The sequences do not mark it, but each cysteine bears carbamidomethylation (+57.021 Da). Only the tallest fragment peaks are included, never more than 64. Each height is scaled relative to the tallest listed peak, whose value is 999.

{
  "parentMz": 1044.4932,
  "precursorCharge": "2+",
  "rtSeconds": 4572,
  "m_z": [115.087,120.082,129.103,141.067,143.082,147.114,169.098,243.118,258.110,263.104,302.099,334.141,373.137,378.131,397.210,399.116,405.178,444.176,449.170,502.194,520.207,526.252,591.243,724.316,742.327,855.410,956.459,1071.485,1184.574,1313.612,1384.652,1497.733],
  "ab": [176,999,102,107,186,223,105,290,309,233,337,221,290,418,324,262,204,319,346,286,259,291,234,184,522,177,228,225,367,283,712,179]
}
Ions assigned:
immonium F 120.08
y12 1384.65
y6 742.33
FDD internal 378.13
y10 1184.57
AFDD internal 449.17
DDA internal 302.10
y3 397.21
y4 526.25
b5-H2O 502.19
y11 1313.61
b5 520.21
b6 591.24
FD internal 263.10
y8 956.46
y9 1071.49
y1 147.11
AFD internal 334.14
b4 405.18
b2 143.08
y6-H2O 724.32
y13 1497.73
y7 855.41
a2 115.09
y1-H2O 129.10
Top hit: AAFDDAIAELDTLSEESYK
Conf.: 99%
Alternatives: none
Mass error: +6.5 ppm
Explained intensity: 82%
Bond coverage: 14 of 18
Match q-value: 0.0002
Observed mass: 2086.972 Da

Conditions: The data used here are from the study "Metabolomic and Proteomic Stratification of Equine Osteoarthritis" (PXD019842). Taxon: Equus caballus. Recorded for this sample: material: synovial fluid; extract: ProteoMiner depleted. For digestion, trypsin was used. Analysis was carried out on Q Exactive.